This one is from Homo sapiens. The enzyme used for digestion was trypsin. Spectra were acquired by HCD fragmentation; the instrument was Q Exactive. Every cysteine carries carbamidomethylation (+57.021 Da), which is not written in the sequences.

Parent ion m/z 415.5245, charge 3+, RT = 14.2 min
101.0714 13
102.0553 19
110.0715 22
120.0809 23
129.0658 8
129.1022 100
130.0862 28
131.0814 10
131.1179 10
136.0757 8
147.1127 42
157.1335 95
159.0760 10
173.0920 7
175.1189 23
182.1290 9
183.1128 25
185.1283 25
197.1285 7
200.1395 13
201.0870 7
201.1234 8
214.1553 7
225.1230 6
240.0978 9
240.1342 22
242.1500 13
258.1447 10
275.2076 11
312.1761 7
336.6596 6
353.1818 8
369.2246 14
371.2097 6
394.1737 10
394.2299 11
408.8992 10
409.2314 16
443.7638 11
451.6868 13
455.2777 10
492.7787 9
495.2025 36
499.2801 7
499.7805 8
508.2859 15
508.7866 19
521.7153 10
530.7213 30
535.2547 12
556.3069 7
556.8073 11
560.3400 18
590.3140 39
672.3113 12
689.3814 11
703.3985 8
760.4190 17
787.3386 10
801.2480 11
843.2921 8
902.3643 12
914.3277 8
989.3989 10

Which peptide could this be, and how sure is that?
ALASDDHCN[+0.9840]LK (0.95)

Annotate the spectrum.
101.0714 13 ?
102.0553 19 ?
110.0715 22 imm(H)
120.0809 23 ?
129.0658 8 ?
129.1022 100 y1-H2O+
130.0862 28 y1-NH3+
131.0814 10 ?
131.1179 10 ?
136.0757 8 ?
147.1127 42 y1+
157.1335 95 a2+
159.0760 10 ?
173.0920 7 ?
175.1189 23 ?
182.1290 9 ?
183.1128 25 ?
185.1283 25 b2+
197.1285 7 ?
200.1395 13 ?
201.0870 7 ?
201.1234 8 ?
214.1553 7 ?
225.1230 6 ?
240.0978 9 ?
240.1342 22 ?
242.1500 13 ?
258.1447 10 ?
275.2076 11 ?
312.1761 7 ?
336.6596 6 y5++
353.1818 8 ?
369.2246 14 ?
371.2097 6 ?
394.1737 10 y6++
394.2299 11 ?
408.8992 10 ?
409.2314 16 ?
443.7638 11 ?
451.6868 13 y7++
455.2777 10 ?
492.7787 9 ?
495.2025 36 y8++
499.2801 7 ?
499.7805 8 ?
508.2859 15 ?
508.7866 19 ?
521.7153 10 y9-H2O++
530.7213 30 y9++
535.2547 12 y4+
556.3069 7 ?
556.8073 11 ?
560.3400 18 ?
590.3140 39 ?
672.3113 12 y5+
689.3814 11 ?
703.3985 8 ?
760.4190 17 ?
787.3386 10 y6+
801.2480 11 ?
843.2921 8 ?
902.3643 12 y7+
914.3277 8 ?
989.3989 10 y8+